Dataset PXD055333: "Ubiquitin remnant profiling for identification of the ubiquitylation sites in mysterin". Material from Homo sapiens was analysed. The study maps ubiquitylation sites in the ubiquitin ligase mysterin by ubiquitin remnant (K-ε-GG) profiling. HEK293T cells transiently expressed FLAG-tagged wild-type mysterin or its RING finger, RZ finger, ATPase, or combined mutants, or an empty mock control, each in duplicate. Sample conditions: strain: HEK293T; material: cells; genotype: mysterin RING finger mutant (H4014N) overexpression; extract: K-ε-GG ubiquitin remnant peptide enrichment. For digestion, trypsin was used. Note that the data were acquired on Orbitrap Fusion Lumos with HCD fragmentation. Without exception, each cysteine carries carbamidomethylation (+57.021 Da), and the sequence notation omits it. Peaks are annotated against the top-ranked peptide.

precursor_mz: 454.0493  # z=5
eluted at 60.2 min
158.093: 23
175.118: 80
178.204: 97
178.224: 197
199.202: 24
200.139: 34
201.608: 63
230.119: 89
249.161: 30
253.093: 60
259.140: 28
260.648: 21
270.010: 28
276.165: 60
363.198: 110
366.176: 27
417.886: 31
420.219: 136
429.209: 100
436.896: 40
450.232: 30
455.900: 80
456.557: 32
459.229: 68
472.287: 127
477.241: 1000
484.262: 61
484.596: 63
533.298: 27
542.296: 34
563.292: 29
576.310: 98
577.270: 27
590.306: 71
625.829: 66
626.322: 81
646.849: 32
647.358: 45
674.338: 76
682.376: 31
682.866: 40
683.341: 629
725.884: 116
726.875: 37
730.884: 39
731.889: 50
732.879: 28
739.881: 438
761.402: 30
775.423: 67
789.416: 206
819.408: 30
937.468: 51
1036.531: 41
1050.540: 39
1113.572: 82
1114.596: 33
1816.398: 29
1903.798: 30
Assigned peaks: y1 +R (175.118); y2 +T (276.165); y3 +S (363.198); y4 +G (420.219); y5 +G (477.241); y6 +V (576.310); b3 +DAK(+114.04) (429.209); b4 +L (542.296); b10++ (625.829); b11++ +D (683.341); b11+++ (455.900); b12++ +I (739.881); b13++ +V (789.416); y1-NH3 (158.093); y2-NH3 (259.140); y4-H2O++ (201.608); y5-H2O (459.229); y5-H2O++ (230.119); b11-H2O++ (674.338); b12-H2O++ (730.884); internal-HD (253.093); internal-IHD (366.176)
Peptide call: DAK(+114.04)LDKSQIHDIVLVGGSTR
Reliability: almost certain
Modifications: a diglycine remnant of ubiquitin on K3 | Chemical formula: C96H164N30O33 | Precursor mass error: +1.1 ppm | Share of listed intensity explained: 65% | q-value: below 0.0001 | Protein: Heat shock cognate 71 kDa protein (HSPA8, P11142) | Residues: 323-342 | Species: Homo sapiens | Order not fixed by the main ion series: D1-K3, D5-H10